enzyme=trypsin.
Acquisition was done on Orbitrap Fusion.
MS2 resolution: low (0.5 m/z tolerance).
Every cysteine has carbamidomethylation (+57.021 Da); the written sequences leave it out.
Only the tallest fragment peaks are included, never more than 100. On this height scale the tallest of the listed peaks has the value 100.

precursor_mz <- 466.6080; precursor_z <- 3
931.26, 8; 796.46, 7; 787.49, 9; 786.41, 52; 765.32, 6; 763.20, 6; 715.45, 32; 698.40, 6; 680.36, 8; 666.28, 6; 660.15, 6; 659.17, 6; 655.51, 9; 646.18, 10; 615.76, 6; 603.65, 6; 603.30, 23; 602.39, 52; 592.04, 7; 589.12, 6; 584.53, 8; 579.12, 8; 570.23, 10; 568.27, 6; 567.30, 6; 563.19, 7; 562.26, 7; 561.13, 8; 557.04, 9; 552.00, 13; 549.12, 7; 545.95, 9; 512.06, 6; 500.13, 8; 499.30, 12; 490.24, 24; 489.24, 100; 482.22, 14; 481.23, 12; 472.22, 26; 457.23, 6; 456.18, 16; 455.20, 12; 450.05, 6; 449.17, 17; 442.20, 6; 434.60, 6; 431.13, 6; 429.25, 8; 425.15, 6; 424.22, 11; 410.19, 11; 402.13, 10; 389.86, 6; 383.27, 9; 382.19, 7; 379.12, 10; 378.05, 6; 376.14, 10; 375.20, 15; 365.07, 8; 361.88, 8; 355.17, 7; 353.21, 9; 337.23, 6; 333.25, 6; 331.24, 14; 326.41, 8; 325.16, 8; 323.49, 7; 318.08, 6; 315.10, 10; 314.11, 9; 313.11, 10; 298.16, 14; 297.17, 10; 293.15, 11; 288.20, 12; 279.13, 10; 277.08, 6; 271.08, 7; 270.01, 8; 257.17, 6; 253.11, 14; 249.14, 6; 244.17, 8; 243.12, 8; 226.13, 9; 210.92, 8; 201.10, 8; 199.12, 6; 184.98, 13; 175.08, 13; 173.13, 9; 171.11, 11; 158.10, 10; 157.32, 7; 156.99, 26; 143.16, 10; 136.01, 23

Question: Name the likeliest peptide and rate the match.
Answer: ALEQGIALLNSIR, near certain

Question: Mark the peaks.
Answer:
y1: 175.08
y2: 288.20
y3: 375.20
y4: 489.24
y5: 602.39
y6: 715.45
y7: 786.41
b4: 442.20
b5: 499.30
b8: 796.46
b9^2: 455.20
y4-NH3: 472.22
y6-NH3: 698.40
b4-H2O: 424.22
b5-H2O: 481.23
b5-NH3: 482.22
b7-NH3: 666.28
y4+i: 490.24
y5+i: 603.30
y7+i: 787.49

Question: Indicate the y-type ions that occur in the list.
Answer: y1, y2, y3, y4, y5, y6 and y7.

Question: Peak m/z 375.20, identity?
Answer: At m/z 375.20: y3, corresponding to the last 3 residues (SIR), charge 1+.

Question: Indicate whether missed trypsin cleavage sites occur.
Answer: Zero.

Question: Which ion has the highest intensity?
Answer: m/z 489.24 = y4; the last 4 residues (NSIR), charge 1+.